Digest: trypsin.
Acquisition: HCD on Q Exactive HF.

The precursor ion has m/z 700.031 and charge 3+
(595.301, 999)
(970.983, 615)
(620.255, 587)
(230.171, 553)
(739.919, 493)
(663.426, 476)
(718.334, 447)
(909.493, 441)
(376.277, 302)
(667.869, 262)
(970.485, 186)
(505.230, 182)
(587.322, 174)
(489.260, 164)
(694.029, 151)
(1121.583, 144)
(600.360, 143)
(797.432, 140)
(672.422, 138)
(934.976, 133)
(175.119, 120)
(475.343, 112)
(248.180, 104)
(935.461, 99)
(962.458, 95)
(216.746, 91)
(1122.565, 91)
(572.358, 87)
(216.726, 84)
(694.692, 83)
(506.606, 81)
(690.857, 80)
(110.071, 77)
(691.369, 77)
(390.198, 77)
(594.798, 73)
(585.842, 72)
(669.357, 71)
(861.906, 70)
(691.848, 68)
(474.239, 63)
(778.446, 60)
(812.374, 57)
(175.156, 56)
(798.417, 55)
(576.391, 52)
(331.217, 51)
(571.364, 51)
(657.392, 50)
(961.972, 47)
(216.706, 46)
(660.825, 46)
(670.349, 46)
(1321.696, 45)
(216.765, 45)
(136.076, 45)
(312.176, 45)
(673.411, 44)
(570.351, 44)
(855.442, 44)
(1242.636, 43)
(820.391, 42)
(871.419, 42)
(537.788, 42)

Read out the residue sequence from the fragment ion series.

A precursor at m/z 700.031 with charge 3+ means a neutral mass of 2097.071 Da.

y series, read from the C-terminus, beginning at water plus a proton (19.018):
y1 376.277: +357.259 = K(+229.16)
y2 475.343: +99.066 = V
y3 576.391: +101.048 = T
y4 663.426: +87.035 = S
y5 778.446: +115.020 = D
y6 909.493: +131.047 = M
y8 1121.583: +212.090 = a gap consistent with D + P
Last y ion to MH+: 976.50 = residues left unassigned

From a start of one proton (1.007), the b ions read from the N-terminal end:
b1 390.198: +389.191 = C(+57.02) with the terminal +229.16
b2 505.230: +115.032 = D
b3 620.255: +115.025 = D

Between the cleavages of b 620.255 and y 1121.583, by the precursor mass: 357.25 = K(+229.16)

What the steps support is [TMT6plex]-C[Carbamidomethyl]DDK[TMT6plex]<gap 212.090>MDSTVK[TMT6plex]; they leave the rest open.

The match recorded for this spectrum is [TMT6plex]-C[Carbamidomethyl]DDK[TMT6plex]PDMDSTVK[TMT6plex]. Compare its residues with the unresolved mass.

212.090: PD, 212.080 by calculation
The peptide's calculated mass is 2097.069 Da.

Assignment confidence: 0.99
Ion assignments: 230.171: whole tag, 376.277: y1, 390.198: b1, 475.343: y2, 489.260: b4++, 505.230: b2, 537.788: b5++, 576.391: y3, 595.301: b6++, 620.255: b3, 660.825: b7++, 663.426: y4, 694.029: parent-H2O+++, 718.334: b8++, 739.919: y9++, 778.446: y5, 797.432: y10++, 812.374: b10++, 861.906: b11++, 909.493: y6, 1121.583: y8